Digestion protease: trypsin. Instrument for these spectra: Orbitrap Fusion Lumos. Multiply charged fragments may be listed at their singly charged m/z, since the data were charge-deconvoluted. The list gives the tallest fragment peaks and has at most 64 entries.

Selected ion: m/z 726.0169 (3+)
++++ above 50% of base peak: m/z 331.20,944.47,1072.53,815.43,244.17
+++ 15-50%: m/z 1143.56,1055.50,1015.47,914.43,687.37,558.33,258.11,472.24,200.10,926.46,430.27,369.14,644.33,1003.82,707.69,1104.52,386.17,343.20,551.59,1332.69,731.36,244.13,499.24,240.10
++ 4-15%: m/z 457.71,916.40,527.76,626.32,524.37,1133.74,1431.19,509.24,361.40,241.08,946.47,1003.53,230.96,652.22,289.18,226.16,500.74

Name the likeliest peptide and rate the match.
DKVEATSNSTAQEQEQVSPK
Chance of being right: 99%

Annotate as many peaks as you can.
331.20 [y3]; 944.47 [y8]; 1072.53 [y9]; 815.43 [y7]; 244.17 [y2]; 1143.56 [y10]; 1055.50 [y9-NH3]; 1015.47 [b19(2+)]; 914.43 [b9-H2O]; 687.37 [y6]; 558.33 [y5]; 258.11 [internal QE]; 472.24 [b4]; 200.10 [internal AQ]; 926.46 [y8-H2O]; 430.27 [y4]; 644.33 [b6]; 1104.52 [b11]; 386.17 [internal QEQ]; 343.20 [b3]; 731.36 [b7]; 244.13 [b2]; 240.10 [internal QE-H2O]; 457.71 [b9-H2O(2+)]; 527.76 [y9-H2O(2+)]; 626.32 [b6-H2O]; 226.16 [y2-H2O]

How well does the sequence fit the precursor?
The error is -0.1 ppm, given a calculated m/z of 726.0170.

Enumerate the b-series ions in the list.
b2, b3, b4, b6, b7, b11 and b19.

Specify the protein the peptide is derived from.
Topoisomerase 1-associated factor 2 (TOF2, Q02208), residues 636 to 655.